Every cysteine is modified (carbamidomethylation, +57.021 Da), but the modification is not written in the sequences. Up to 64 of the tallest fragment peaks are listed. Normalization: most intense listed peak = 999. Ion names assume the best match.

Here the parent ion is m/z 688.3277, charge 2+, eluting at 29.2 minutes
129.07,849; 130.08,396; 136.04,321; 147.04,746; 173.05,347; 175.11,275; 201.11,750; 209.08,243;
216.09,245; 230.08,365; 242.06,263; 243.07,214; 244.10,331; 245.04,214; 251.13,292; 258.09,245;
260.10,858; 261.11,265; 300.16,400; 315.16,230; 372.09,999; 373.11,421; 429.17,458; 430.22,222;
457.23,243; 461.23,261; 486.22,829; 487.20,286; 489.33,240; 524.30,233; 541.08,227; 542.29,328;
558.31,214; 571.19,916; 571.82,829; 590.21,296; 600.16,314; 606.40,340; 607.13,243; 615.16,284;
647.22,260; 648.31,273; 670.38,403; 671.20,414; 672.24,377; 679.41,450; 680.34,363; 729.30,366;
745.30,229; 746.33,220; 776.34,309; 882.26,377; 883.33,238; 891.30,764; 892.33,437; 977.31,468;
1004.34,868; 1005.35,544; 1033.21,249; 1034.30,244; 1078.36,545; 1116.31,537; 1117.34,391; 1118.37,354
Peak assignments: 147.04 = y_1 | 260.10 = y_2 | 590.21 = y_5 | 647.22 = y_6 | 776.34 = y_7 | 891.30 = y_8 | 1004.34 = y_9 | 571.19 = y_10 2+ | 372.09 = b_3 | 600.16 = b_5 | 729.30 = b_6 | 1116.31 = b_10 | 615.16 = b_11 2+ | 129.07 = y_1-H2O | 242.06 = y_2-H2O | 315.16 = y_6-H2O 2+ | 457.23 = a_4 | 679.41 = precursor-H2O 2+ | 892.33 = y_8 iso1 | 1005.35 = y_9 iso1 | 1117.34 = b_10 iso1
Peptide candidates:
1) YAHLDEGSQDIK | 99%
Calculated monoisotopic mass: 1374.6416 Da
Organism: Exaiptasia diaphana
Residues whose order the peaks leave open: Y1-A2, S8-D10

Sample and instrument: The material is from Exaiptasia diaphana. Sample conditions: material: host tissue fraction (symbionts removed). Digestion: trypsin. For these measurements the instrument was Orbitrap Fusion Lumos and fragmentation was done by HCD. Low-resolution MS/MS; allow 0.5 m/z on fragment masses.